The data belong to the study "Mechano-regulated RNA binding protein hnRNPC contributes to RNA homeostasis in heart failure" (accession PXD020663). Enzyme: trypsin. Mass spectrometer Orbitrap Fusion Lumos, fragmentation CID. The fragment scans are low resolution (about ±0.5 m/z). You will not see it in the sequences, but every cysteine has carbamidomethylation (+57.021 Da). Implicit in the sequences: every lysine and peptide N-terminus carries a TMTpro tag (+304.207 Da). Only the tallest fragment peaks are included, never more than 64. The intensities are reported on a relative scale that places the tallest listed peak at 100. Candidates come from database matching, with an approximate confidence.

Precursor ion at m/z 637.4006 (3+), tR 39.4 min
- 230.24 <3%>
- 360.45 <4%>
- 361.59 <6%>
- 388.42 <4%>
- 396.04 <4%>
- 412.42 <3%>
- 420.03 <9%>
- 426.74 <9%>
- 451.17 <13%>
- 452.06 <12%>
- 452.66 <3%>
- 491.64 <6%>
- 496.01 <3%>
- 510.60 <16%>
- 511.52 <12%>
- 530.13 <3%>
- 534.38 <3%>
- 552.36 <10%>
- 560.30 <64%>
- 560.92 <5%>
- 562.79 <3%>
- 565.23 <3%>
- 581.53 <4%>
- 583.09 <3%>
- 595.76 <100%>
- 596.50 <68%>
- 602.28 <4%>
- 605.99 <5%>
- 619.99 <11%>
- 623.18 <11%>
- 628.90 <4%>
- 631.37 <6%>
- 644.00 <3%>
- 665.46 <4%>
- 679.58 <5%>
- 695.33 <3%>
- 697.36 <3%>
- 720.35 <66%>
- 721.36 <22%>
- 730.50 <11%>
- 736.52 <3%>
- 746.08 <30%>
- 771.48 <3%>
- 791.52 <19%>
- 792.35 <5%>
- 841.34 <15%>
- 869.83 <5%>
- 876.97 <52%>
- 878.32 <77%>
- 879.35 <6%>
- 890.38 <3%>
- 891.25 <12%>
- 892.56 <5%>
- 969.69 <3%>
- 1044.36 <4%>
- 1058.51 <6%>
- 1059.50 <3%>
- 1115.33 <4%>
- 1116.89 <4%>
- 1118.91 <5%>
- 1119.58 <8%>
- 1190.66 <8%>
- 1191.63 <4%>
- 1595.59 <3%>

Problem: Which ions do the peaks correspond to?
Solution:
451.17  y1
552.36  y2
623.18  y3
720.35  y4
791.52  y5
396.04  y5 2+
890.38  y6
1058.51  y8
746.08  y9 2+
420.03  b1
426.74  b2 2+
510.60  b4 2+
1119.58  b5
560.30  b5 2+
1190.66  b6
595.76  b6 2+
730.50  b9 2+
534.38  y2-H2O
631.37  precursor-H2O 3+
721.36  y4 isotope
792.35  y5 isotope
1059.50  y8 isotope
1191.63  b6 isotope

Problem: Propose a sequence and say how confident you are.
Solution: DKPAVAPATK (99%)

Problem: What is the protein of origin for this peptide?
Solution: Titin (TTN, Q8WZ42), residues 9364 to 9373.